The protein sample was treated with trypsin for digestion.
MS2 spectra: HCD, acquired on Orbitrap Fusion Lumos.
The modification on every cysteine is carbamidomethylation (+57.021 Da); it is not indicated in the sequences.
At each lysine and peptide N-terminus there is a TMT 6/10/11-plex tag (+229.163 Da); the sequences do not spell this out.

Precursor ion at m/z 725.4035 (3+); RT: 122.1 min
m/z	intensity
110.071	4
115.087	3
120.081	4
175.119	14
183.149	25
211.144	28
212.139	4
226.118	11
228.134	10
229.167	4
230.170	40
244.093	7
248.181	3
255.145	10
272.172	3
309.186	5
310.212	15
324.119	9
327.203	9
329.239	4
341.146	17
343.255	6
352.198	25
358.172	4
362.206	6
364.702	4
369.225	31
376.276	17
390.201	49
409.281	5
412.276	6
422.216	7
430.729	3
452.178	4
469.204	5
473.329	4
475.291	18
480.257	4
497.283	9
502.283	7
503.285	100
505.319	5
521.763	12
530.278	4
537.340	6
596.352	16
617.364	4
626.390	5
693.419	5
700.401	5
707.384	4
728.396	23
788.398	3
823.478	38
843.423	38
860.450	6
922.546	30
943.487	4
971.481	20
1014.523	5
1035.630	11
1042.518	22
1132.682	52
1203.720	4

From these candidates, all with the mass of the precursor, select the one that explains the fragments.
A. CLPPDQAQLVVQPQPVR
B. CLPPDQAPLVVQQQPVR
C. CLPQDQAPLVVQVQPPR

Chosen: C (CLPQDQAPLVVQVQPPR).

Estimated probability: 99%
Assignments: 175.119 [y1], 183.149 [int. LP-CO], 211.144 [int. LP], 226.118 [int. PQ], 228.134 [int. VQ], 230.170 [cleaved tag], 244.093 [int. QD], 255.145 [y2-NH3], 272.172 [y2], 310.212 [int. PLV], 327.203 [int. VVQ], 341.146 [int. PQD], 352.198 [y3-NH3], 362.206 [a1], 369.225 [y3], 390.201 [b1], 409.281 [int. PLVV], 469.204 [int. PQDQ], 475.291 [a2], 480.257 [y4-NH3], 497.283 [y4], 503.285 [b2], 537.340 [int. PLVVQ], 596.352 [y5], 700.401 [a4], 707.384 [y6-NH3], 728.396 [b4], 823.478 [y7], 843.423 [b5], 922.546 [y8], 943.487 [a6], 971.481 [b6], 1014.523 [a7], 1035.630 [y9], 1042.518 [b7], 1132.682 [y10], 1203.720 [y11]